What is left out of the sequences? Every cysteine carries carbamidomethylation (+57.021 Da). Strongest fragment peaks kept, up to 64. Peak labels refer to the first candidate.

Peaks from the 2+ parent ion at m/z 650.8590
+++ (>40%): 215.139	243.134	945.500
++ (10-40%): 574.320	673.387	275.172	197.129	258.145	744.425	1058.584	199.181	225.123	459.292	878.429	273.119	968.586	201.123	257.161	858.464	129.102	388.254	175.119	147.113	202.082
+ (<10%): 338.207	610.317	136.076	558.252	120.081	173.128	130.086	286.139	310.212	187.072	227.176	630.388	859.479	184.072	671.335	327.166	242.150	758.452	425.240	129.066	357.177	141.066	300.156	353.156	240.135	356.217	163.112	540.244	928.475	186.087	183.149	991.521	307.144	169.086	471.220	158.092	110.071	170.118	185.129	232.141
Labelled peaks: 147.113 is y(1) +K; 275.172 is y(2) +Q; 388.254 is y(3) +I; 459.292 is y(4) +A; 574.320 is y(5) +D; 673.387 is y(6) +V; 744.425 is y(7) +A; 858.464 is y(8) +N; 945.500 is y(9) +S; 1058.584 is y(10) +I; 243.134 is b(2) +EL; 356.217 is b(3) +I; 129.102 is y(1)-H2O; 130.086 is y(1)-NH3; 257.161 is y(2)-H2O; 258.145 is y(2)-NH3; 928.475 is y(9)-NH3; 225.123 is b(2)-H2O; 338.207 is b(3)-H2O; 425.240 is b(4)-H2O; 610.317 is b(6)-H2O; 215.139 is a(2); 158.092 is internal-NA-CO; 173.128 is internal-IS-CO; 184.072 is internal-SN-H2O; 185.129 is internal-AI; 186.087 is internal-NA; 187.072 is internal-DA; 199.181 is internal-LI-CO; 201.123 is internal-IS; 202.082 is internal-SN; 227.176 is internal-LI; 242.150 is internal-IQ; 273.119 is internal-SNA; 286.139 is internal-AVD; 300.156 is internal-DAI; 357.177 is internal-AVDA
Interpretation: ELISNAVDAIQK, 99%
Monoisotopic mass: 1299.7034 Da; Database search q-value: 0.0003; Protein: ATP-binding region, ATPase-like (SEM0037, Q79N42); Protein positions: 34-45; Taxon: Synechococcus elongatus; Order taken from the database: E1-L2

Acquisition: Source organism: Synechococcus elongatus PCC 7942 = FACHB-805. Recorded for this sample: strain: PCC 7942; material: cells; genotype: sucrose export strain (CscB-SPS); extract: streptavidin-enriched biotinylated proteins; comparison: RpaA-APEX2 bait versus parent strain without fusion. Proteins were proteolysed with trypsin. Which instrument? Q Exactive. Processing: isotope clusters collapsed and converted to charge 1; other peaks left as measured.